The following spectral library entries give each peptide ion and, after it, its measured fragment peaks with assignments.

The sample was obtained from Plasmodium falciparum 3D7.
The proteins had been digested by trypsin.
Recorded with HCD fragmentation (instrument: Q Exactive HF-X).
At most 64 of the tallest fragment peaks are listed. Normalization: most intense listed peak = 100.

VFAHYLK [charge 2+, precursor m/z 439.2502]
72.0817 100 V immonium
74.0610 3
84.0451 3
84.0816 16 K-NH3 immonium
86.0973 32 L/I immonium
110.0720 11 H immonium
120.0813 64 F immonium
129.1026 27 y1-H2O
130.0869 18 y1-NH3
147.1133 23 y1
185.1654 15
209.1039 13 internal AH
213.1606 4
214.7082 6
219.1499 50 a2
247.1446 12 b2
301.1287 7 internal HY
325.6773 10
356.1736 12 internal FAH
372.1665 26 internal AHY
389.7172 13 y6 2+
414.2369 10
422.2376 5
423.2612 16 y3
485.2511 6 internal AHYL
519.2362 10 internal FAHY
560.3219 8 y4
562.2617 4
563.2551 3
618.3068 3 b5
631.3578 26 y5
632.3434 8
633.3221 2
652.2698 2
677.3470 2
778.4247 16 y6
How sure: very high